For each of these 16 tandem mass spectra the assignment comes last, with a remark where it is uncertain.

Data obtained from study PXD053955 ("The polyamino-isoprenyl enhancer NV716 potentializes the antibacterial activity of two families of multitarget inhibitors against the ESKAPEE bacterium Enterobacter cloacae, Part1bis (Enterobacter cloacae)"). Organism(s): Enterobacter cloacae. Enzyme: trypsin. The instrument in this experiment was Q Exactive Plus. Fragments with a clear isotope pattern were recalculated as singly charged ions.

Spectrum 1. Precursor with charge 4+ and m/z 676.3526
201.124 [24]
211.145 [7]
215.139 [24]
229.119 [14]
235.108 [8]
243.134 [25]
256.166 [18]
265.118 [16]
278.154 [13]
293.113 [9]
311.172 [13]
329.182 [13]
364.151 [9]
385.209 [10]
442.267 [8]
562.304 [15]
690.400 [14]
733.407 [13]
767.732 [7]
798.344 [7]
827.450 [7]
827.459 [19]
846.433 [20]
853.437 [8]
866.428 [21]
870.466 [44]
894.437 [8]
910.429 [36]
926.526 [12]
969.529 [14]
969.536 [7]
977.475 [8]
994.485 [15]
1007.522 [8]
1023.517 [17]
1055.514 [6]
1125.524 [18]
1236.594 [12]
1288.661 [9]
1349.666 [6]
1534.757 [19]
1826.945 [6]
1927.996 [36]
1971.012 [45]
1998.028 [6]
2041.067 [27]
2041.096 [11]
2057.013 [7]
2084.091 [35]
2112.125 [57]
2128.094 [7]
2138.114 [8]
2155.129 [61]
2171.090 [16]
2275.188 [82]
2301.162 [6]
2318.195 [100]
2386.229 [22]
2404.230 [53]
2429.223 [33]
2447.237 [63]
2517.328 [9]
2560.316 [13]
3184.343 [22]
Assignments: y2 278.154, y5 562.304, y6 733.407, y7 870.466, y8 969.529, y17 1971.012, y18 2084.091, y19 2155.129, y20 2318.195, y21 2447.237, y22 2560.316, b3 256.166, b4 385.209, y7-NH3 853.437, y19-NH3 2138.114, y20-NH3 2301.162, y21-H2O 2429.223, internal ITN-H2O 311.172, internal ITN 329.182, internal EYA 364.151
Leading candidate: AAIEYAITNDRDSVTLVHK[Carbamyl]GNIMK (confidence 35%)

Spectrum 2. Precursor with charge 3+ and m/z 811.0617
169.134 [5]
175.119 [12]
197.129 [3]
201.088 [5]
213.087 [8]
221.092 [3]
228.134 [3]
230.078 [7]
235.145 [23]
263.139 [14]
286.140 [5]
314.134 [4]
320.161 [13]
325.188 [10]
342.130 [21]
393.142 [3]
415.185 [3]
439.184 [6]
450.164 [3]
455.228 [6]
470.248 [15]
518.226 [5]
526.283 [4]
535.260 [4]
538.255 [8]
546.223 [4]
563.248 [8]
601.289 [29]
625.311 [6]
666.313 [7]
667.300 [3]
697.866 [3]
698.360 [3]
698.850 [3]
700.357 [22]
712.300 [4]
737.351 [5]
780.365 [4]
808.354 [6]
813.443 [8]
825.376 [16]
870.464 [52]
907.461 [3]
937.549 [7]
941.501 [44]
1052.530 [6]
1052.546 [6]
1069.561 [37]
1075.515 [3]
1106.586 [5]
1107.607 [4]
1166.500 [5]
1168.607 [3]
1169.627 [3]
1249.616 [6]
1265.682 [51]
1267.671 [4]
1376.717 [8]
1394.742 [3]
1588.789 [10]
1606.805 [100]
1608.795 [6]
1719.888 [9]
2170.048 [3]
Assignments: y1 175.119, y4 470.248, y5 601.289, y6 700.357, y7 813.443, y8 870.464, y9 941.501, y10 1069.561, y12 1265.682, y13 2+ 697.866, y15 1606.805, y16 1719.888, b2 263.139, b3 320.161, b6 712.300, b7 825.376, b10 1166.500, y10-NH3 1052.530, y10-H2O 2+ 526.283, y13-H2O 1376.717, y15-H2O 1588.789, b7-NH3 808.354, a2 235.145, internal PV-CO 169.134, internal PV 197.129, internal PD 213.087, internal YG 221.092, internal NI 228.134, internal N[Deamidated]N 230.078, internal NIP 325.188, internal PDE 342.130, internal YN[Deamidated]N 393.142, internal PDEP 439.184, internal GYN[Deamidated]N 450.164, internal PDEPV 538.255, internal PDEPVQ 666.313
Leading candidate: VYGYN[Deamidated]NIPDEPVQAGLVMGTHR (confidence 70%); or VYGYNN[Deamidated]IPDEPVQAGLVMGTHR (confidence 25%)
Localization is not certain.

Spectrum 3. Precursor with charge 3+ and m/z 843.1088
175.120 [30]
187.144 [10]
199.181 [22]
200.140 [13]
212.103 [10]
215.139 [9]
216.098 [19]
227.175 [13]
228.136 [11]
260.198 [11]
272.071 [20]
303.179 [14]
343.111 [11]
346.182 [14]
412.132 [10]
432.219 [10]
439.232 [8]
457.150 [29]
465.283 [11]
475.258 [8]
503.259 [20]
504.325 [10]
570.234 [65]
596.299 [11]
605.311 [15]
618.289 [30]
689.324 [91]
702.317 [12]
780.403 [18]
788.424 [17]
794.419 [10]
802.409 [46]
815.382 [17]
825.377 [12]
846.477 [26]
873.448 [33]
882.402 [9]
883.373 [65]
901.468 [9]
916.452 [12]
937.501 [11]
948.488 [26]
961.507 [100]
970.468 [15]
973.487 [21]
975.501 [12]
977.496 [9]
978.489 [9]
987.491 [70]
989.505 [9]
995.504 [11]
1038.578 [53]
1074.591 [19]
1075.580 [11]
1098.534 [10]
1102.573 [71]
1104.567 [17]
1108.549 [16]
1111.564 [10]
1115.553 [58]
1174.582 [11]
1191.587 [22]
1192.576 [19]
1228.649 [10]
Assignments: y1 175.120, y9 2+ 503.259, y10 1102.573, b8 780.403, b9 2+ 439.232, b10 948.488, b11 1111.564, y10-CH4SO 1038.578
Leading candidate: LAHSSGINPAYLSIPM[Oxidation]LQASNLGR isolated at M+1 (confidence 60%)

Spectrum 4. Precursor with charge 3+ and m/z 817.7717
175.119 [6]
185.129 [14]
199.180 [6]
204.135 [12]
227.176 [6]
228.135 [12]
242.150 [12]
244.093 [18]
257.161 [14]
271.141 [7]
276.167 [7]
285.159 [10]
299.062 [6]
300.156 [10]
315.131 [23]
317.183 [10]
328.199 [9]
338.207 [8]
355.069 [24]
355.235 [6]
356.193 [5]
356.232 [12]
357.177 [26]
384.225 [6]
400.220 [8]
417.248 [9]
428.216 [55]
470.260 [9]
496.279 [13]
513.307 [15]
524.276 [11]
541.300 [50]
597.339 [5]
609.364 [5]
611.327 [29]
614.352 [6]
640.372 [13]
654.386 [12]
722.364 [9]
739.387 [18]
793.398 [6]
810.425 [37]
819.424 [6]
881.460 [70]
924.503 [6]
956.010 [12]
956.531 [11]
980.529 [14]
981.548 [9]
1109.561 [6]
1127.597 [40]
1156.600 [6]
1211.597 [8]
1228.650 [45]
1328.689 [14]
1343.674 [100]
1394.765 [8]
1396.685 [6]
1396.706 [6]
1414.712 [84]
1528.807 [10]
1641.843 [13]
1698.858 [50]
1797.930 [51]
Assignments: y2 204.135, y4 417.248, y6 611.327, y7 739.387, y8 810.425, y9 881.460, y10 980.529, y11 1127.597, y12 1228.650, y13 1343.674, y14 1414.712, y17 1641.843, y18 1698.858, y19 1797.930, y20 2+ 956.010, b2 185.129, b3 300.156, b4 428.216, b5 541.300, b6 654.386, y4-NH3 400.220, y7-NH3 722.364, y8-NH3 793.398, y14-H2O 1396.706, b5-NH3 524.276, a5 513.307, internal LI-CO 199.180, internal LI 227.176, internal GGI 228.135, internal QL 242.150, internal DQ 244.093, internal AAQ 271.141, internal ADQ 315.131, internal QLI 355.235, internal DQL 357.177, internal DQLI 470.260
Leading candidate: IADQLIVGGGIAN[Deamidated]TFVAAQGHNVGK (confidence 99%)
Bonds covered: 18 of 24 | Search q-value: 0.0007

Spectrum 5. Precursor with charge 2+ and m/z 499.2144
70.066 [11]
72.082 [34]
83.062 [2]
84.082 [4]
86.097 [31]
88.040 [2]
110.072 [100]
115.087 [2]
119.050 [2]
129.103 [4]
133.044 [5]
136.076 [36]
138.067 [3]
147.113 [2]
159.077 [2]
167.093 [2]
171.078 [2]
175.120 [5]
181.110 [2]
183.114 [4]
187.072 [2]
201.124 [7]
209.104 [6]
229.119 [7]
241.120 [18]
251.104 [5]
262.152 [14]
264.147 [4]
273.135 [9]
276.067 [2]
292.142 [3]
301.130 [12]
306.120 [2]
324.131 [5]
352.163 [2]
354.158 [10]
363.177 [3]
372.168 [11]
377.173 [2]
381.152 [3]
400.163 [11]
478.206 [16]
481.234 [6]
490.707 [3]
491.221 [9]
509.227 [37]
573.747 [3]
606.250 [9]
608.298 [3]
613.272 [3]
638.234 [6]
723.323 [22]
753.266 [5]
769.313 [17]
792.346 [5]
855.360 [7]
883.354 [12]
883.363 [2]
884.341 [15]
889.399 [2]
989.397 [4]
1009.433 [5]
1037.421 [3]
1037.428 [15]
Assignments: y1 175.120, y2 262.152, y4 491.221, y5 606.250, y6 769.313, y7 884.341, b2 229.119, a2 201.124, p-NH3 2+ 490.707, L/I immonium 86.097, D immonium 88.040, Y immonium 136.076
Leading candidate: LDYN[Deamidated]NDSR (confidence 95%)
Bonds covered: 6 of 7 | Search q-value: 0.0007

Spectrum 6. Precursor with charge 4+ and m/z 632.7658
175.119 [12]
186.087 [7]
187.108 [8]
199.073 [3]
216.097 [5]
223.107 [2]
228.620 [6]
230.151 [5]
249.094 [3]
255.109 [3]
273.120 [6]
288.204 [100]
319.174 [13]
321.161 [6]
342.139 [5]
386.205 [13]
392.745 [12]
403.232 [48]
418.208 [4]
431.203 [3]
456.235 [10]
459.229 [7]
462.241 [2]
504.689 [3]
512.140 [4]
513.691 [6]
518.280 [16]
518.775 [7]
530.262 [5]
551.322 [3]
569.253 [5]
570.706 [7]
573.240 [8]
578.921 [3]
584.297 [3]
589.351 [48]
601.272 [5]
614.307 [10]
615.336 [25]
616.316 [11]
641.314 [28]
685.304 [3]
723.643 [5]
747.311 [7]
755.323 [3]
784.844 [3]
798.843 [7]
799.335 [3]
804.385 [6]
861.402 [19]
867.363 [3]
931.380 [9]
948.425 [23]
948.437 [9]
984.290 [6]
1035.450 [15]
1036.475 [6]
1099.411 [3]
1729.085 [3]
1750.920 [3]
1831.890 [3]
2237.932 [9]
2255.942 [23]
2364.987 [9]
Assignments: y1 175.119, y3 319.174, y4 456.235, y4 2+ 228.620, y5 584.297, y6 641.314, y6 2+ 321.161, y7 804.385, y8 861.402, y8 2+ 431.203, y9 948.425, y10 1035.450, y15 2+ 755.323, y16 2+ 798.843, y17 2+ 867.363, y21 3+ 723.643, y22 2255.942, b3 273.120, b15 2+ 747.311, y22-H2O 2237.932, b3-H2O 255.109, b4-H2O 342.139
Leading candidate: SGQSSYGQHSS[Formyl]GSSQSSGYGQHGSR (confidence 30%); or SGQSSYGQHSSGSS[Formyl]QSSGYGQHGSR (confidence 30%); or SGQSSYGQHSSGS[Formyl]SQSSGYGQHGSR (confidence 30%)
Localization is not certain.

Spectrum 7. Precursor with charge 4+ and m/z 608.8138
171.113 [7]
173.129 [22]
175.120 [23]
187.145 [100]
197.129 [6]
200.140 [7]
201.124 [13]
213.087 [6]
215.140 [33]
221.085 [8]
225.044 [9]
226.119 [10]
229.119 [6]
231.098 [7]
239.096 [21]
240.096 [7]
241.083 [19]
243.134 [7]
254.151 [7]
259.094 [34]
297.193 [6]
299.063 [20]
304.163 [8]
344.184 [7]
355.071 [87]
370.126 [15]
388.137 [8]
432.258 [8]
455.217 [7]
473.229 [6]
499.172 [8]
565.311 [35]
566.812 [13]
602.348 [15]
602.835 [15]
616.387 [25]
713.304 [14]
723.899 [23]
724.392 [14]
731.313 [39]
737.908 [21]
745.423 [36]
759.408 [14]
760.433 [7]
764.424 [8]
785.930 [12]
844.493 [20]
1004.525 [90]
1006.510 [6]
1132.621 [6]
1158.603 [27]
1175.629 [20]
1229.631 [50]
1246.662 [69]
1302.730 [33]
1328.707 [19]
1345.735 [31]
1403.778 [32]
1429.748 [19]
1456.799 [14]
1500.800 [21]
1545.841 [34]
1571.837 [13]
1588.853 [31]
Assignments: y1 175.120, y2 304.163, y3 432.258, y5 616.387, y6 745.423, y7 844.493, y8 1004.525, y9 1175.629, y10 1246.662, y11 1345.735, y12 2+ 723.899, y13 2+ 759.408, y14 1588.853, b2 215.140, b3 344.184, b4 473.229, b6 731.313, y9-NH3 1158.603, y10-NH3 1229.631, y11-NH3 1328.707, y12-NH3 1429.748, y13-NH3 1500.800, y14-NH3 1571.837, y14-H2O 2+ 785.930, b2-H2O 197.129, b4-H2O 455.217, b6-H2O 713.304, a2 187.145, internal VA 171.113, internal TV-CO 173.129, internal TV 201.124, internal VE 229.119, internal EE-CO 231.098, internal EE-H2O 241.083, internal LE 243.134, internal EE 259.094, internal EEE-H2O 370.126, internal EEE 388.137
Leading candidate: TLEEEEIAATVAK[Carbamyl]C[Carbamidomethyl]VEALKER (confidence 65%)

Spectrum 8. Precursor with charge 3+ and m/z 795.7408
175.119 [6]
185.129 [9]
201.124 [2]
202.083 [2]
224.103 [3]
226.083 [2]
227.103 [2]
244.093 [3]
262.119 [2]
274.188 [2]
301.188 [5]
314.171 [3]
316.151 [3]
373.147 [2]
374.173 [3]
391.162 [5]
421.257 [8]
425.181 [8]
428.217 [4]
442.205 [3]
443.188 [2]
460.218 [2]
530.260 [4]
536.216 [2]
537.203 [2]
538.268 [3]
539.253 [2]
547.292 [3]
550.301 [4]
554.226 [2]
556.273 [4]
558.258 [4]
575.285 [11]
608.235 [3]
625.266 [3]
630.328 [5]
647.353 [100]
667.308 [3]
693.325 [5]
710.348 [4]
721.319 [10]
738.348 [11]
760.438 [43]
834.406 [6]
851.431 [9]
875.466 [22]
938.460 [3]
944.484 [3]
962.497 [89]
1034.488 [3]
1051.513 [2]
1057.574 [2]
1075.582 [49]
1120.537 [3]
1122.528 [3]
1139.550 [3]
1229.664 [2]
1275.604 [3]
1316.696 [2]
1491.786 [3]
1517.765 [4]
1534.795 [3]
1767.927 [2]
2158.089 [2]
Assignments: y1 175.119, y2 274.188, y3 421.257, y4 550.301, y5 647.353, y6 760.438, y7 875.466, y8 962.497, y9 1075.582, y13 1534.795, b2 185.129, b3 314.171, b4 428.217, b5 575.285, b6 738.348, b7 851.431, b8 938.460, b10 1139.550, y5-NH3 630.328, y8-H2O 944.484, y9-H2O 1057.574, y10-NH3 1229.664, y11-NH3 1316.696, y13-NH3 1517.765, b5-NH3 558.258, b6-NH3 721.319, b7-NH3 834.406, b9-H2O 1034.488, a5 547.292, internal IS 201.124, internal SN 202.083, internal EN-H2O 226.083, internal PE 227.103, internal EN 244.093, internal NF 262.119, internal ISD 316.151, internal PEF 374.173, internal ENF 391.162, internal NFY 425.181, internal SNSK[Carbamyl] 460.218, internal NFYI 538.268, internal ENFY 554.226
Leading candidate: AIENFYISNSK[Carbamyl]ISDIPEFVR (confidence 90%)
Bonds covered: 17 of 19 | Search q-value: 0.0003

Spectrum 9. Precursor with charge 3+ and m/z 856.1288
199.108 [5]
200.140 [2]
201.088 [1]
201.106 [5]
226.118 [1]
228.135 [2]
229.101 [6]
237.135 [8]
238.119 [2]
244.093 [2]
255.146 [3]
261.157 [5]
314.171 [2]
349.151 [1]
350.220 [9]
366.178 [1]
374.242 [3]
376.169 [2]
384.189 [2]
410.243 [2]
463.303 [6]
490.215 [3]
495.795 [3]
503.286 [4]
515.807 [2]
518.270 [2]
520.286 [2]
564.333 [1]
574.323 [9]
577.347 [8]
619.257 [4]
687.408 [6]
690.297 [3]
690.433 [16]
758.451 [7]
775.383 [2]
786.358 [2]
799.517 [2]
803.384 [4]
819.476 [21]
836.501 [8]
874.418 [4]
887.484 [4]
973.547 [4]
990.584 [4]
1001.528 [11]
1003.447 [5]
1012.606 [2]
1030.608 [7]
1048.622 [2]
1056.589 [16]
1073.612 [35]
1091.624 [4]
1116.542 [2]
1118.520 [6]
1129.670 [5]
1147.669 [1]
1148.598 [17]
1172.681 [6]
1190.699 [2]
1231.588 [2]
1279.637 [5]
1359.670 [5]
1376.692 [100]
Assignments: -
Leading candidate: no reliable match

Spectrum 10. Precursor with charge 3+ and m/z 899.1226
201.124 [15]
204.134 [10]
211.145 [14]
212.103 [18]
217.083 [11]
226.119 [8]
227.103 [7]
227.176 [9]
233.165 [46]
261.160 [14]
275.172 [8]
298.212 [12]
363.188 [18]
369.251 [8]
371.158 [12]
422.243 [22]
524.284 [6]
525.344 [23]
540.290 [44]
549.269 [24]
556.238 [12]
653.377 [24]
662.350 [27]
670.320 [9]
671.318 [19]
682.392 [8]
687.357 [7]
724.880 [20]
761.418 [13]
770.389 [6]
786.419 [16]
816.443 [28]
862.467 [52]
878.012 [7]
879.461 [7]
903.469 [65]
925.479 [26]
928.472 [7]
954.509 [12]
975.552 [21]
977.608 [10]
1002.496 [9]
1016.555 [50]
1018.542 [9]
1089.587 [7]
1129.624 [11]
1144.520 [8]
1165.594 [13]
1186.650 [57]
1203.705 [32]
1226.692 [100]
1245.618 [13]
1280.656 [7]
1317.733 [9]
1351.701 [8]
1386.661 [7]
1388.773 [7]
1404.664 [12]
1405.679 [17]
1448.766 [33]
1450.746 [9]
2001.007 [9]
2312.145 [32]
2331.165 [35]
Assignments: y2 204.134, y3 275.172, y4 422.243, y6 682.392, y8 925.479, y12 1280.656, y13 1351.701, y14 1448.766, y14 2+ 724.880, b6 687.357, b7 786.419, b9 1002.496, b12 1245.618, b6-NH3 670.320, b6-NH3 iso1 671.318
Leading candidate: GDKLC[Carbamidomethyl]LVTDATAPAGANIDQFIFAGK isolated at M+2 (confidence 90%)
Bonds covered: 11 of 25 | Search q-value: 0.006

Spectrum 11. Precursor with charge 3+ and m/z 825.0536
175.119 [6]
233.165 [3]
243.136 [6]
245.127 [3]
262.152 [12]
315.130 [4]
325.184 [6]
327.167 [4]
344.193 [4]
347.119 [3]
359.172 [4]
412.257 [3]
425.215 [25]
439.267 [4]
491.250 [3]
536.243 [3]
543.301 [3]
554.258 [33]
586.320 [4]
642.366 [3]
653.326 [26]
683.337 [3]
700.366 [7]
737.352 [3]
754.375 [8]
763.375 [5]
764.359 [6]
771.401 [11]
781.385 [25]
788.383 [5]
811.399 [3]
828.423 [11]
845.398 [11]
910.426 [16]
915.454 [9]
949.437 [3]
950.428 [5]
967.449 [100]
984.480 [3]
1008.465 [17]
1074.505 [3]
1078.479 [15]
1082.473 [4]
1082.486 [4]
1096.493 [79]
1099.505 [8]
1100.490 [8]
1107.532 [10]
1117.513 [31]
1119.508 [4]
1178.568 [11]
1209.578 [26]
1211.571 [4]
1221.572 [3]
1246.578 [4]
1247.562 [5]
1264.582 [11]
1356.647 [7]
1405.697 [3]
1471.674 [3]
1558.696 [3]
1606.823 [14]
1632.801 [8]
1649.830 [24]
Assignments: y1 175.119, y2 262.152, y3 425.215, y4 554.258, y5 653.326, y5 2+ 327.167, y6 781.385, y7 910.426, y8 967.449, y9 1096.493, y10 1209.578, y11 1356.647, y12 1471.674, y13 1558.696, b3 344.193, b5 586.320, b6 700.366, b7 771.401, b8 828.423, b9 915.454, b11 1117.513, b12 1264.582, y2-NH3 245.127, y4-H2O 536.243, y6-H2O 763.375, y6-NH3 764.359, y8-H2O 949.437, y8-NH3 950.428, y9-H2O 1078.479, b4-H2O 439.267, b6-NH3 683.337, b7-NH3 754.375, b8-NH3 811.399, b10-H2O 984.480, b11-H2O 1099.505, b11-NH3 1100.490, b12-H2O 1246.578, b12-NH3 1247.562, internal IE 243.136, internal ENA 315.130, internal GSSD 347.119
Leading candidate: [Carbamyl]-KATIENAGSSDFLEGEQVEYSR (confidence 90%)
Bonds covered: 18 of 21 | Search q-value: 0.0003

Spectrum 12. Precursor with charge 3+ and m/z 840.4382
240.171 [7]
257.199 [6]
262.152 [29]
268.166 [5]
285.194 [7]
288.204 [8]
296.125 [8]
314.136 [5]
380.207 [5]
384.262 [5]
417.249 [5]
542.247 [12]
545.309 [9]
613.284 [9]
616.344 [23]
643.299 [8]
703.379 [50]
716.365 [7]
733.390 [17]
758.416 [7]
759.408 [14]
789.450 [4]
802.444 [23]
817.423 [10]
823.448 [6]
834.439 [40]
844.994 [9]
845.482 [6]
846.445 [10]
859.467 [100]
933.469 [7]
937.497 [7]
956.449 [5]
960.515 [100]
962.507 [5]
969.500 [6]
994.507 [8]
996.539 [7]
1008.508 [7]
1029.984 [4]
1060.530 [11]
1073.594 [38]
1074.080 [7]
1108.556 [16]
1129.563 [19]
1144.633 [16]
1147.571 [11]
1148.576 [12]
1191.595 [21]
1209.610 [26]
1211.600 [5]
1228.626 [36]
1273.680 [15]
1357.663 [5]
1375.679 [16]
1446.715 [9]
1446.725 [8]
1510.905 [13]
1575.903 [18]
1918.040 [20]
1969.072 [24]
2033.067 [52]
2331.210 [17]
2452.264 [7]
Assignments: y2 288.204, y3 417.249, y4 545.309, y5 616.344, y6 703.379, y7 802.444, y8 859.467, y9 960.515, y10 1073.594, y11 1144.633, y12 1273.680, b2 285.194, b3 384.262, b6 733.390, b7 834.439, b9 1060.530, b10 1147.571, b12 1375.679, b13 1446.715, b2-NH3 268.166, b6-NH3 716.365, b10-H2O 1129.563, b11-H2O 1228.626, b12-H2O 1357.663, a2 257.199, internal PES-H2O 296.125, internal PES 314.136, internal PESVE 542.247, internal PESVEA 613.284, b10 iso1 1148.576
Leading candidate: [Carbamyl]-KIVEGYTPESVEAITGVSAQEIR (confidence 50%); or K[Carbamyl]IVEGYTPESVEAITGVSAQEIR (confidence 35%)
Localization is not certain.

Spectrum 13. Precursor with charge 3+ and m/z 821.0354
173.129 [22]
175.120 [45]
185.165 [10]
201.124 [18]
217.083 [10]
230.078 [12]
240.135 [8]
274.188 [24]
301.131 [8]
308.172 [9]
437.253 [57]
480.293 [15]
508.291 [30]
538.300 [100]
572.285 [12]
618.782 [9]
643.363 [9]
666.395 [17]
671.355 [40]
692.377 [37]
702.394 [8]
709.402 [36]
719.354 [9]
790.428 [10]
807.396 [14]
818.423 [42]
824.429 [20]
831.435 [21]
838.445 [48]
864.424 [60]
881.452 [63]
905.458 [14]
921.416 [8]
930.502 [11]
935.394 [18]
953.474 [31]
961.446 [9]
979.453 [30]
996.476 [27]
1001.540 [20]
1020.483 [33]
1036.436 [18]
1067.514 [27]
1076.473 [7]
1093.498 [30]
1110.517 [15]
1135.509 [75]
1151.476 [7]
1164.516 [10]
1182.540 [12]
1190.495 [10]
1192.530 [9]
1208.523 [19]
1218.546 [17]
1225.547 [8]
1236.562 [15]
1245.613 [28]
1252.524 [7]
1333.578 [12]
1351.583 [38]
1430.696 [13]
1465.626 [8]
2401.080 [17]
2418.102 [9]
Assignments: y1 175.120, y2 274.188, y3 437.253, y4 538.300, y5 709.402, y6 824.429, y7 881.452, y8 996.476, y9 1110.517, y10 1225.547, b2 201.124, b5 508.291, b6 671.355, b7 818.423, b8 905.458, b9 1020.483, b10 1135.509, b11 1236.562, b11 2+ 618.782, b12 1351.583, b13 1465.626, y5-NH3 692.377, y6-NH3 807.396, y7-NH3 864.424, y8-NH3 979.453, y9-NH3 1093.498, y10-NH3 1208.523, b3-H2O 240.135, b11-H2O 1218.546, b12-H2O 1333.578, a2 173.129, a5 480.293, a6 643.363, a7 790.428, internal DT 217.083, internal DN 230.078, internal HY 301.131, internal GLH 308.172
Leading candidate: VTGLHYFSDDTDNDGDK[Carbamyl]TYVR (confidence 90%)
Bonds covered: 17 of 20 | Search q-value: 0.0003

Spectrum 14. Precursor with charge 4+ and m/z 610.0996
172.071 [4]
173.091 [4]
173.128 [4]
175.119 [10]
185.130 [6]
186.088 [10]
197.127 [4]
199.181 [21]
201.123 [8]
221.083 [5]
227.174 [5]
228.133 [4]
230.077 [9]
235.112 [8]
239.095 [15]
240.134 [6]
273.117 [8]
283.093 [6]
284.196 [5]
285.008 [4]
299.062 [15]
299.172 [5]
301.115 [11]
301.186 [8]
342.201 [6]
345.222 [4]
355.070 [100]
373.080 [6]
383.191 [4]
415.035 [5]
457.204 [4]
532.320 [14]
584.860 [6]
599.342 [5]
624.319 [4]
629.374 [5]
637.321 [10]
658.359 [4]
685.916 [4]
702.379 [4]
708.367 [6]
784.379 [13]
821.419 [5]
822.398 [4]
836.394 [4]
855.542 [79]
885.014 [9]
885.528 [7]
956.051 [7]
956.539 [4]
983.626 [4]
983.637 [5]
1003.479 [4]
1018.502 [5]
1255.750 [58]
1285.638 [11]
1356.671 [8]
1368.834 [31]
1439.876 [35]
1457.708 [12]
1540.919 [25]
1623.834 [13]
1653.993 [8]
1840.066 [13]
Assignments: y1 175.119, y4 532.320, y7 855.542, y8 983.637, y10 2+ 584.860, y11 1255.750, y12 1368.834, y13 1439.876, y14 1540.919, y15 1653.993, y16 2+ 885.014, y17 1840.066, y18 2+ 956.051, b2 227.174, b3 342.201, b8 784.379, a2 199.181, internal TA 173.091, internal IS-CO 173.128, internal AI 185.130, internal NA 186.088, internal IS 201.123, internal DN 230.077, internal SGQ 273.117, internal DNA 301.115
Leading candidate: LLDNAAADLTAISGQKPLITK[Carbamidomethyl]AR (confidence 70%)

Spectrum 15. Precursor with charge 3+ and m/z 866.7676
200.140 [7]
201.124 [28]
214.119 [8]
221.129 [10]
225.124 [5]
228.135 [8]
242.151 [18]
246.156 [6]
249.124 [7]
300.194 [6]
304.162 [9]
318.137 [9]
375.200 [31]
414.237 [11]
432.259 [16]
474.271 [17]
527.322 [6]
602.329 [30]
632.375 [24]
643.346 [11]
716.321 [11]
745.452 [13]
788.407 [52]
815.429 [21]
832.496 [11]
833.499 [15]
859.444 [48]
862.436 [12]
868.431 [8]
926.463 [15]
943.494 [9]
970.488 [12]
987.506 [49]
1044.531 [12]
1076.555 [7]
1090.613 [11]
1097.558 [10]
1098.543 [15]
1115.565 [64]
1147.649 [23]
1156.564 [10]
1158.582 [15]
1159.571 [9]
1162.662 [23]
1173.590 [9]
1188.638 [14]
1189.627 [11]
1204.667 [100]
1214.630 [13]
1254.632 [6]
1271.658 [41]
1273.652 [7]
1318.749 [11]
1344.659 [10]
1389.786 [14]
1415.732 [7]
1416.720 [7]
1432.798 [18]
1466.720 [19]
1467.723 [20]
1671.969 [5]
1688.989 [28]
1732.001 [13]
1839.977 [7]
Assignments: -
Leading candidate: none found

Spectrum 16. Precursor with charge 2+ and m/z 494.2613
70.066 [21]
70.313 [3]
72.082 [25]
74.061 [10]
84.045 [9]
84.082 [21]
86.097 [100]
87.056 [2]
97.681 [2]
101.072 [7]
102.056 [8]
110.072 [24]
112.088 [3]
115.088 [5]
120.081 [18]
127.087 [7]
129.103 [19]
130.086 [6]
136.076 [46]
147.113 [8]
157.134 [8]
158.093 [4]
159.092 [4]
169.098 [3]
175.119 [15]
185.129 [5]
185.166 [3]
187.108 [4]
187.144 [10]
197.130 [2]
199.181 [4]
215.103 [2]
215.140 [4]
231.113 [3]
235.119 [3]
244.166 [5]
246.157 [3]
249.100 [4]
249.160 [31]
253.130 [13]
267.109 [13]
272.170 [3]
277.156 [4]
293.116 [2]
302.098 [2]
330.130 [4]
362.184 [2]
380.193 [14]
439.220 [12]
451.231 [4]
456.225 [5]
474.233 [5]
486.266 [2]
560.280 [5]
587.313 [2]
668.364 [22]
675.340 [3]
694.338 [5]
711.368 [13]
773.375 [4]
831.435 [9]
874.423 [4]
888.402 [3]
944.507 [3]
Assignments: y1 147.113, y3 439.220, y5 711.368, y6 874.423, b2 277.156, y1-H2O 129.103, y1-NH3 130.086, y5-NH3 694.338, a2 249.160, T immonium 74.061, E-H2O immonium 84.045, K-NH3 immonium 84.082, L/I immonium 86.097, E immonium 102.056, Y immonium 136.076
Leading candidate: LYTK[Carbamyl]YEK (confidence 55%)